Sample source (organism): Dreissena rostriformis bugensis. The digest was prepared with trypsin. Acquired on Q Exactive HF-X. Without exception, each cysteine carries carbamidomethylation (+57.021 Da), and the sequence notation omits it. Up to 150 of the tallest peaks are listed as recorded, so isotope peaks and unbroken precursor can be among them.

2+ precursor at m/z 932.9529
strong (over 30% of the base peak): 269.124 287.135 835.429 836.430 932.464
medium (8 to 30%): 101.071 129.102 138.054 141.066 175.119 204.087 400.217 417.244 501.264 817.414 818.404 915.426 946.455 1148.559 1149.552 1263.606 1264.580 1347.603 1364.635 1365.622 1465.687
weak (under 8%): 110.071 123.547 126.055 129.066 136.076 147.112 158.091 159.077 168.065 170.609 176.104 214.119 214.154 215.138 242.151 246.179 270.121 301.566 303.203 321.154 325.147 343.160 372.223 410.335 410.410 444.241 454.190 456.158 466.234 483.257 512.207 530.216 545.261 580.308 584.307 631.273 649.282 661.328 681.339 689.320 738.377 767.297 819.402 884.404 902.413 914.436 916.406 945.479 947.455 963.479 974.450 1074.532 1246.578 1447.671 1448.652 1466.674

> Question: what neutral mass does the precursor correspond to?
Mass (neutral) 1863.891 Da, computed as (m/z − 1.00728) × 2.

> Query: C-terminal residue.
K, lysine.

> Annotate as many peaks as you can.
147.112 y1 +K, 246.179 y2 +V, 303.203 y3 +G, 417.244 y4 +N, 580.308 y5 +Y, 738.377 y7 +GT, 835.429 y8 +P, 963.479 y9 +Q, 1148.559 y11 +GQ, 1263.606 y12 +N[+0.9840], 1364.635 y13 +T, 1465.687 y14 +T, 159.077 b2 +GT, 287.135 b3 +Q, 400.217 b4 +L, 501.264 b5 +T, 902.413 b9, 1448.652 b14, 129.102 y1-H2O, 817.414 y8-H2O, 818.404 y8-NH3, 945.479 y9-H2O, 946.455 y9-NH3, 1074.532 y10-NH3, 1246.578 y12-NH3, 1347.603 y13-NH3, 1447.671 y14-H2O, 141.066 b2-H2O, 269.124 b3-H2O, 483.257 b5-H2O, 584.307 b6-H2O, 884.404 b9-H2O, 372.223 a4, 214.154 internal QL-CO, 215.138 internal LT, 242.151 internal QL, 444.241 internal TQLT, 101.071 immonium Q, 136.076 immonium Y, 819.402 y8-NH3 isotope, 836.430 y8 isotope, 947.455 y9-NH3 isotope

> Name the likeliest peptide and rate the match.
GTQLTTN[+0.9840]GQQPGTYNGVK 98%

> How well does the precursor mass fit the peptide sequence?
The error is -2.7 ppm relative to the theoretical m/z of 932.9554.

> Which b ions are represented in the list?
b2, b3, b4, b5, b9 and b14.

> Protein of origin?
Uncharacterized protein (DPMN_176532, A0A9D4E9N2, Dreissena polymorpha), residues 1066 to 1083.